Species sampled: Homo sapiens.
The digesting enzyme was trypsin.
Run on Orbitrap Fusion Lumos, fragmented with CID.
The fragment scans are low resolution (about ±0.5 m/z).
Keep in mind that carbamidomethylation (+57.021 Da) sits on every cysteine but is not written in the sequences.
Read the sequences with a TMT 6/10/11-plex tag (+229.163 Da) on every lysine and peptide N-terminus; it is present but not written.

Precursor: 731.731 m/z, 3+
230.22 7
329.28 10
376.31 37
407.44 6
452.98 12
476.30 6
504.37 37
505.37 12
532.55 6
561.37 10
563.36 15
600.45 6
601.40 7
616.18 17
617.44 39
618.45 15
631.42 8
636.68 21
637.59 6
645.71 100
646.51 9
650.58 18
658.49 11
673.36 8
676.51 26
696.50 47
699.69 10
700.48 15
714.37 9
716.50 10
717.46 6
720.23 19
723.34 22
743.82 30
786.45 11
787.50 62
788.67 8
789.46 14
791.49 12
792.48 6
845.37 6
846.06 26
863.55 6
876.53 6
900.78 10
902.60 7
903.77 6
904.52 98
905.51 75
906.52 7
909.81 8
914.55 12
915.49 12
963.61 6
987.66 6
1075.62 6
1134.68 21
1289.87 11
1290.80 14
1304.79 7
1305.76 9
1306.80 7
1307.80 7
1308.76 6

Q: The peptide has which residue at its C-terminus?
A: That is lysine (K).

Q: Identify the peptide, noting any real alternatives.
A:
* SSQVCIPQTSCVLQK - confident

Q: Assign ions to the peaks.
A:
376.31,y1
452.98,b6^2
504.37,y2
505.37,y2 iso1
600.45,y3-17
616.18,b9^2
617.44,y3
618.45,y3 iso1
631.42,b4
645.71,y9^2
650.58,b10-18^2
716.50,y4
791.49,b5
792.48,b5 iso1
845.37,b13^2
876.53,y5
900.78,b14-18^2
904.52,b6
963.61,y6
1289.87,y9

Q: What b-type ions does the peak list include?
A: b4, b5, b6, b9 and b13.

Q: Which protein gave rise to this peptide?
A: Cytoskeleton-associated protein 2-like (CKAP2L, Q8IYA6), residues 357 to 371.

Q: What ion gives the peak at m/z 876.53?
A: The peak at m/z 876.53 is assigned to y5, which represents the last 5 residues (CVLQK), charge 1+.